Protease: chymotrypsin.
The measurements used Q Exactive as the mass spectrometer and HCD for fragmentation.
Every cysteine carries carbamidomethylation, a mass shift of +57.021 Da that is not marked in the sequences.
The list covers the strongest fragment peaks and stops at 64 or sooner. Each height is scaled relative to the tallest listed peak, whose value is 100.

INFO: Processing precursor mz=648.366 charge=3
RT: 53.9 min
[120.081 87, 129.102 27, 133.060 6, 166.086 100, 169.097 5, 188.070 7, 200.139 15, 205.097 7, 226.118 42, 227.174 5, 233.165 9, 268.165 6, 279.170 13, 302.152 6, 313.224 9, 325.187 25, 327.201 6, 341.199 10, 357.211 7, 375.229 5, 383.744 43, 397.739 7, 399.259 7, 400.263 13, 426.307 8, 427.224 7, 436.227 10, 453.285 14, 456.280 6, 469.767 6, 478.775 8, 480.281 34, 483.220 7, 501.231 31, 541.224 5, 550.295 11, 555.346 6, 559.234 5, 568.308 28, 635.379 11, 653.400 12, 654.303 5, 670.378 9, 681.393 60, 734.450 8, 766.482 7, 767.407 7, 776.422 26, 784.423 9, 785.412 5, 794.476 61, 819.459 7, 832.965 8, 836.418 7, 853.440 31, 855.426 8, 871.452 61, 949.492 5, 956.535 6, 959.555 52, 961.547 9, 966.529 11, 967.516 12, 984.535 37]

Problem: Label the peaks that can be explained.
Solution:
y1+ +F	166.086
y2+ +I	279.170
y5+ +KDI	635.379
y6+ +V	734.450
y8+ +PQ	959.555
y8++	480.281
b2+ +AK	200.139
b3+ +I	313.224
b4+ +L	426.307
b5+ +E	555.346
b6+ +D	670.378
b7+ +N	784.423
b8+ +S	871.452
b8++	436.227
b9+ +I	984.535
b14++	776.422
b15++ +I	832.965
b8-H2O+	853.440
b8-H2O++	427.224
b9-H2O+	966.529
b9-NH3+	967.516
a9+	956.535
PQ internal	226.118
IL internal	227.174
PQV internal	325.187
KDI internal	357.211
PQVK internal	453.285
VKDI internal	456.280
PQVKD internal	568.308
PQVKDI internal	681.393
F immonium	120.081

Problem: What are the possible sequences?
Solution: AKILEDNSIPQVKDIIF (prob. 0.99)

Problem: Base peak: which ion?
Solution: The ion y1+ accounts for m/z 166.086: the last residue (F), charge 1+.

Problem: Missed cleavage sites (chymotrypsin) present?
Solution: 1; cleavage was missed after L4.

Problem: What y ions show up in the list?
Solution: y1, y2, y5, y6 and y8.

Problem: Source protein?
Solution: Pyruvate dehydrogenase E1 component subunit beta, mitochondrial (PDHB, P11177), residues 335 to 351.